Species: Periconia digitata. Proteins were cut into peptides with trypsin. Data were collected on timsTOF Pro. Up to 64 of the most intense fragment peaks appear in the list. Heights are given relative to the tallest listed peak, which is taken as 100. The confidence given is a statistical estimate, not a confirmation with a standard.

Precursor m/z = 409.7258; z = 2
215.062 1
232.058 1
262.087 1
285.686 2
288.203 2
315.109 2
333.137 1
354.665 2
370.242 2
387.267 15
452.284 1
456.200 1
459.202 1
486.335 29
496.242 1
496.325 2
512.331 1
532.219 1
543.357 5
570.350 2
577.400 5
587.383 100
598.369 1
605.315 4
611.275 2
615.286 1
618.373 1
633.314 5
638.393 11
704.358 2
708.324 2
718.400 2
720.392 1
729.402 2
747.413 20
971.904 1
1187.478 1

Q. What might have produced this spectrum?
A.
#1 AC(cam)TVVLR [99%]

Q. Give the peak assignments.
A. 285.686 (y5-NH3++); 288.203 (y2); 315.109 (b3-H2O); 370.242 (y3-NH3); 387.267 (y3); 486.335 (y4); 570.350 (y5-NH3); 587.383 (y5); 729.402 (y6-H2O); 747.413 (y6)

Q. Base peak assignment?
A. Identity of m/z 587.383: y5 - the last 5 residues (TVVLR), charge 1+.